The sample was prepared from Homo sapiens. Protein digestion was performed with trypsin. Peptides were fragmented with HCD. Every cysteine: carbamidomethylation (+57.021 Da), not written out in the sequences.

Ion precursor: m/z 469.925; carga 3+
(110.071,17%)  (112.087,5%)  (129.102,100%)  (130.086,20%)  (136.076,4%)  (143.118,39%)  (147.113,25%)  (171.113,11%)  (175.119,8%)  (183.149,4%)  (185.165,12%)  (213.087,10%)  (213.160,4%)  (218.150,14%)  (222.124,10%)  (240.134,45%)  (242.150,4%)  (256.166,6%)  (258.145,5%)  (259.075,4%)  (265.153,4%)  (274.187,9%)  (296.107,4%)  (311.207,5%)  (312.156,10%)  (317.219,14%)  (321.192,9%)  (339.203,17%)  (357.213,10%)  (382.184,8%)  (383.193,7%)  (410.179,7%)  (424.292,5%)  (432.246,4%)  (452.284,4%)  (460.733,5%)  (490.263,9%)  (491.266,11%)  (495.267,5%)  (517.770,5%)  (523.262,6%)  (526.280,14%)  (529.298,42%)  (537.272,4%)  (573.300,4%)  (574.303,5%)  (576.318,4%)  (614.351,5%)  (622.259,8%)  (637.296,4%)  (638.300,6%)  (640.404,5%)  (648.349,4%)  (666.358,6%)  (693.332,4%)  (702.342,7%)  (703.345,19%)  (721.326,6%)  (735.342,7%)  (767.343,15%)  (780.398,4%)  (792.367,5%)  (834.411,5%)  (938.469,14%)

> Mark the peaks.
147.113 -> y1 +K, 218.150 -> y2 +A, 317.219 -> y3 +V, 432.246 -> y4 +D, 529.298 -> y5 +P, 265.153 -> y5++, 666.358 -> y6 +H, 780.398 -> y7 +N, 938.469 -> y9 +GT, 526.280 -> y10++ +L, 258.145 -> b2 +EK, 357.213 -> b3 +V, 129.102 -> y1-H2O, 130.086 -> y1-NH3, 648.349 -> y6-H2O, 460.733 -> y9-H2O++, 517.770 -> y10-NH3++, 240.134 -> b2-H2O, 339.203 -> b3-H2O, 452.284 -> b4-H2O, 537.272 -> b10-H2O++, 143.118 -> int LG-CO, 171.113 -> int LG, 185.165 -> int VL-CO, 213.087 -> int PD, 213.160 -> int VL, 312.156 -> int PDV, 383.193 -> int PDVA, 410.179 -> int GTNH, 110.071 -> imm H

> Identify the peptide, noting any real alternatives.
* EKVLGTNHPDVAK (confidence 99%)

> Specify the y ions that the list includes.
y1, y2, y3, y4, y5, y6, y7, y9 and y10.